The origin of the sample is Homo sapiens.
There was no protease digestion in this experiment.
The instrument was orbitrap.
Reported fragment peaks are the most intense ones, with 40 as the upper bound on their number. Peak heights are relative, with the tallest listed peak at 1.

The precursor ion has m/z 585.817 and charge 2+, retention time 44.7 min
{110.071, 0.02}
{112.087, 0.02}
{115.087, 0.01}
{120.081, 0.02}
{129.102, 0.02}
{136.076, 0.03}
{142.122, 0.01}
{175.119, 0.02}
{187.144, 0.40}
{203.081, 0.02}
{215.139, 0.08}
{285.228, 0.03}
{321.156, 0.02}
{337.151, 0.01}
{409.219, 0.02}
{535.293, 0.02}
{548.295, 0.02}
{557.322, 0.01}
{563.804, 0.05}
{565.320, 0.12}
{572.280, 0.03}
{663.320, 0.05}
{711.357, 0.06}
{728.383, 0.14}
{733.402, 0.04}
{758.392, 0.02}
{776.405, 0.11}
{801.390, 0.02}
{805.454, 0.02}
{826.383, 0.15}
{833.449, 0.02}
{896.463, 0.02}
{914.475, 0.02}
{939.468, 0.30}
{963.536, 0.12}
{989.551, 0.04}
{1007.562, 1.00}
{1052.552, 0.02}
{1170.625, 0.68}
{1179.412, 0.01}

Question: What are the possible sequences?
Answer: TIIDRSFRY [firm, 99%]

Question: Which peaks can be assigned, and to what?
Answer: 112.087 (immonium R-17), 120.081 (immonium F), 136.076 (immonium Y), 187.144 (a_2), 215.139 (b_2), 321.156 (y_2-17), 535.293 (y_8^2), 572.280 (y_4), 711.357 (y_5-17), 728.383 (y_5), 805.454 (a_7), 826.383 (y_6-17), 833.449 (b_7), 939.468 (y_7-17), 989.551 (b_8), 1052.552 (y_8-17), 1170.625 (parent)

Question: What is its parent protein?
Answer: Proliferation marker protein Ki-67 (MKI67, P46013), residues 89 to 97.

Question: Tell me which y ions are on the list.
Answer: y4, y5 and y8.

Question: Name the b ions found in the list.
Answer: b2, b7 and b8.